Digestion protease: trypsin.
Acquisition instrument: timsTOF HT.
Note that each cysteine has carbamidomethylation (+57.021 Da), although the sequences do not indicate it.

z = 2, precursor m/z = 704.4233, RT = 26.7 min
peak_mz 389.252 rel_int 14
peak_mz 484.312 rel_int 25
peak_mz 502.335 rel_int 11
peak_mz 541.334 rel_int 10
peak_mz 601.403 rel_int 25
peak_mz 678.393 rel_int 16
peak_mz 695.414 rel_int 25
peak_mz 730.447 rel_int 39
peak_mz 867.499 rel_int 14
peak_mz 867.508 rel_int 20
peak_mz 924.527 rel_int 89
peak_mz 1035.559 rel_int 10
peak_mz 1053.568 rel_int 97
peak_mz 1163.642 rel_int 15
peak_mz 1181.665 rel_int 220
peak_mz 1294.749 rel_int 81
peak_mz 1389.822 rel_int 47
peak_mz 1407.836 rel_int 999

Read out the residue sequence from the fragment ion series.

Converting the precursor at m/z 704.4233 (2+) to neutral mass gives 1406.832 Da.

y series read C-terminus first; origin at water plus a proton (19.018):
y 389.252: +370.234 = a gap, left open
y 502.335: +113.083 = L/I
y 601.403: +99.068 = V
y 730.447: +129.044 = E
y 867.508: +137.061 = H
y 924.527: +57.019 = G
y 1053.568: +129.041 = E
y 1181.665: +128.097 = K
y 1294.749: +113.084 = L/I
The last y ion falls 113.09 short of MH+, which corresponds to L/I

In the b series, reading runs from the N-terminus and begins at a proton (1.007):
b 484.312: +483.305 = a gap, left open
b 541.334: +57.022 = G
b 678.393: +137.059 = H

The steps fix LLKEGHEVL[gap 370.234], where a mass stands for residues that they leave open. Any L could be I.

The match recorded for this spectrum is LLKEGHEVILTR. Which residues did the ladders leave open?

370.234 Da is LTR, whose residues add up to 370.233.
Calculated mass 1406.825 Da; observed 1406.832 Da.

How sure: 99%
Peak assignments:
389.252 → y3
484.312 → b4
502.335 → y4
541.334 → b5
601.403 → y5
678.393 → b6
695.414 → prec-H2O^2
730.447 → y6
867.508 → y7
924.527 → y8
1035.559 → y9-H2O
1053.568 → y9
1181.665 → y10
1294.749 → y11
1407.836 → prec